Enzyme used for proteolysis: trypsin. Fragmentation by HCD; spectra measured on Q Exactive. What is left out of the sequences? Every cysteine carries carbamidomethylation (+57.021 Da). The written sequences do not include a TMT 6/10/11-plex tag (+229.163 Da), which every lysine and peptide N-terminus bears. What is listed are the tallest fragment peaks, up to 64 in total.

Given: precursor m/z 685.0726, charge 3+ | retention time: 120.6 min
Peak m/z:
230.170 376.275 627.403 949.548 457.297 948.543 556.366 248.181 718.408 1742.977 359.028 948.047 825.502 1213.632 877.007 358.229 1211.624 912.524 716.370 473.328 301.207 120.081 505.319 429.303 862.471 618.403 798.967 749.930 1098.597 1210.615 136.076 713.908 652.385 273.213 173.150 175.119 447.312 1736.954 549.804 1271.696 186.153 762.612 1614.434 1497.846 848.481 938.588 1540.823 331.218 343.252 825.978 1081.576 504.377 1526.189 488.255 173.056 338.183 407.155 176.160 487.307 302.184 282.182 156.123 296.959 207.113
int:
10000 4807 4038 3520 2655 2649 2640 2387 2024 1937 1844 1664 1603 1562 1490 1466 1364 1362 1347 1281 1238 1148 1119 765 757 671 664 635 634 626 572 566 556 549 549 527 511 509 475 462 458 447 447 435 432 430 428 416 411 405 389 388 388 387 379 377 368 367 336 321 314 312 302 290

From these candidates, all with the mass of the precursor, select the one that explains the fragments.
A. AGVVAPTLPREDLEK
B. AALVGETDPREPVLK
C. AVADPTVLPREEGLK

A. Matched b and y ions by option: 16 for A, 3 for B and 3 for C.

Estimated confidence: firm
Identified fragments:
230.17: cleaved tag
376.28: y1
627.40: b5
457.30: b3
556.37: b4
718.41: b12++
825.50: b7
877.01: y14++
358.23: b2
301.21: b1
505.32: y2
429.30: a3
862.47: y5
618.40: y3
798.97: y12++
1098.60: y7-NH3
713.91: y10++
652.39: b11-NH3++
273.21: a1
549.80: y7-NH3++
1497.85: y11
938.59: b8
487.31: y2-H2O